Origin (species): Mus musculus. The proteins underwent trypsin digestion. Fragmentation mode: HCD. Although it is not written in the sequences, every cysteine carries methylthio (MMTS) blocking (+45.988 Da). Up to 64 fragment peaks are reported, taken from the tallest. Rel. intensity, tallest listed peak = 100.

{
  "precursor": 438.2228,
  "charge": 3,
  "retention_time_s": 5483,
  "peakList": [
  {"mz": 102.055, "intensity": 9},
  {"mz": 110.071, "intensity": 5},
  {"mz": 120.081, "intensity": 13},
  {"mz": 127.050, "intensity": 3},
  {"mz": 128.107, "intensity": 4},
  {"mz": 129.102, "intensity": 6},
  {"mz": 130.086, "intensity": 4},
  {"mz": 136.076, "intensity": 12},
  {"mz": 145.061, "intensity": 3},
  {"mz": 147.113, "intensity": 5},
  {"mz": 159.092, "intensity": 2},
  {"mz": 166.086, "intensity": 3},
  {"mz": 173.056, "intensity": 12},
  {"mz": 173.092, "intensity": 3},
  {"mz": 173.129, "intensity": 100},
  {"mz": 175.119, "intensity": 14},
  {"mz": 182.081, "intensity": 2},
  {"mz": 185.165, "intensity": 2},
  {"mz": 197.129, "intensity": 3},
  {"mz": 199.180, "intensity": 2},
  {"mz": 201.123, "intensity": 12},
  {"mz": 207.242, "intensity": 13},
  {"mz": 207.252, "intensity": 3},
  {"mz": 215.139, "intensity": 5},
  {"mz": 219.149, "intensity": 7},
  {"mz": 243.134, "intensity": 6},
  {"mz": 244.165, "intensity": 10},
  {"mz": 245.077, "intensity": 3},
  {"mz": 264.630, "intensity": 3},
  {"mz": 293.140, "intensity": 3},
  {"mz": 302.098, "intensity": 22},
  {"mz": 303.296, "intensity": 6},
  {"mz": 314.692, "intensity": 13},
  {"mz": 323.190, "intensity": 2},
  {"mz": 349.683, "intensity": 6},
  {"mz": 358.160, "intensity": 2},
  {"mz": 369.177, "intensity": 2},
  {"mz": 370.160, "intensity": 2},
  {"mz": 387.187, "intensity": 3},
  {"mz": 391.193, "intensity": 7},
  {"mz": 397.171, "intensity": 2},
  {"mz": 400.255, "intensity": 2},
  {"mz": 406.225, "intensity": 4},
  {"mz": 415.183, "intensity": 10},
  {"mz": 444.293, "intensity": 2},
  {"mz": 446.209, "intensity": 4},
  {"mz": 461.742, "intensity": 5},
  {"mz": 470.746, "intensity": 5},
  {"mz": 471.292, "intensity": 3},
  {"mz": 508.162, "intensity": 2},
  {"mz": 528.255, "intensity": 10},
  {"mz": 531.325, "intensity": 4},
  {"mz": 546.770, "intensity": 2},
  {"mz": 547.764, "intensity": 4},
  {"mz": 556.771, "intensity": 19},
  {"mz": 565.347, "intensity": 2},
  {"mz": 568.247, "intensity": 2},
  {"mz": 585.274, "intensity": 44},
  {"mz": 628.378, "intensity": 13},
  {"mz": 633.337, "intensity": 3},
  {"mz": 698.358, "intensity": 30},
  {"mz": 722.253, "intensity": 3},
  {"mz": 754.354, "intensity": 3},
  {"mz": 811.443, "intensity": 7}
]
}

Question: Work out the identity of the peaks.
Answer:
175.119	y1 +R
391.193	y3 +TD
528.255	y4 +H
264.630	y4++
585.274	y5 +G
293.140	y5++
698.358	y6 +L
349.683	y6++
811.443	y7 +L
406.225	y7++
470.746	y8++ +E
556.771	y10++ +GD
201.123	b2 +SL
568.247	y5-NH3
547.764	y10-H2O++
173.129	a2
145.061	internal GD-CO
173.056	internal GD
215.139	internal EL-CO
243.134	internal EL
245.077	internal DE
302.098	internal GDE
358.160	internal DEL
415.183	internal LGDE
102.055	imm(E)
110.071	imm(H)

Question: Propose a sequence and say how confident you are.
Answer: SLGDELLGHTDR (99%)

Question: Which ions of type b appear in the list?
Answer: b2.

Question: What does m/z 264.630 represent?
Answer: m/z: 264.630 | Ion: y4++ | Description: the last 4 residues (HTDR), charge 2+

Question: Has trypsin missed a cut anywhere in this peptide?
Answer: None were missed.